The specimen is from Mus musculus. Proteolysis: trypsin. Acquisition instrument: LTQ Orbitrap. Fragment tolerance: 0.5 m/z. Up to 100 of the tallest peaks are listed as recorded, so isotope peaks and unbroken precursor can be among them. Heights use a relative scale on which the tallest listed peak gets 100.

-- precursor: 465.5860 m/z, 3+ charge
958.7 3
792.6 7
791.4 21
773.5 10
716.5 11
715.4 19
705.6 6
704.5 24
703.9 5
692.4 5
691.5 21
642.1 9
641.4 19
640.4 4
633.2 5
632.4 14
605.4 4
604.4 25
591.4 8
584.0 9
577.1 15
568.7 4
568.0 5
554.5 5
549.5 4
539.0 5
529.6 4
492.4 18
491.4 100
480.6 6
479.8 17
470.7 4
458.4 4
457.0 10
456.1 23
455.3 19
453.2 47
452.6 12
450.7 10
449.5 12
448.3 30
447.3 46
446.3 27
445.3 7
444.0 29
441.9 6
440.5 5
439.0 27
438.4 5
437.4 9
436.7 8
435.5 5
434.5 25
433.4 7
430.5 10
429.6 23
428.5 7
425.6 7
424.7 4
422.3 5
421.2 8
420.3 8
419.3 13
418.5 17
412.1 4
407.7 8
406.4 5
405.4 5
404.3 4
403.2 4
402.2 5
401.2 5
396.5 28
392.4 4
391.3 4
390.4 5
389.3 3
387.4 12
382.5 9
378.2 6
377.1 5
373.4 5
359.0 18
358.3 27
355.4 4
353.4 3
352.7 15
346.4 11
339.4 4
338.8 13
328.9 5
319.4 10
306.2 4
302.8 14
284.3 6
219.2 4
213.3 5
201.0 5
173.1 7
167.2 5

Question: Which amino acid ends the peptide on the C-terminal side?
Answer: K = lysine.

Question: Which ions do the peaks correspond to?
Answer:
302.8,y6^2
319.4,y3
346.4,y7^2
352.7,b6^2
387.4,b7-H2O^2
396.5,b7^2
437.4,b3
444.0,b8-H2O^2
453.2,b8^2
479.8,y10^2
491.4,y5
492.4,y5 M+1
577.1,y11^2
591.4,b5
604.4,y6
605.4,y6 M+1
641.4,y12^2
691.5,y7
692.4,y7 M+1
704.5,b6
705.6,b6 M+1
773.5,b7-H2O
958.7,y10

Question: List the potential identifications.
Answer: IEH(+57.02)PGLSIGDTAK
How sure: 0.85
Alternatives: none found

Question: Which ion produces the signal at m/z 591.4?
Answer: The annotation at m/z 591.4 is b5, which stands for the first 5 residues (IEHPG), charge 1+.

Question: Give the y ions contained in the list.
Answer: y3, y5, y6, y7, y10, y11 and y12.

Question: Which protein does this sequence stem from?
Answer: High mobility group protein B2 (Hmgb2, P30681), residues 115 to 127.

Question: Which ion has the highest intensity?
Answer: That peak, m/z 491.4, is y5: the last 5 residues (GDTAK), charge 1+.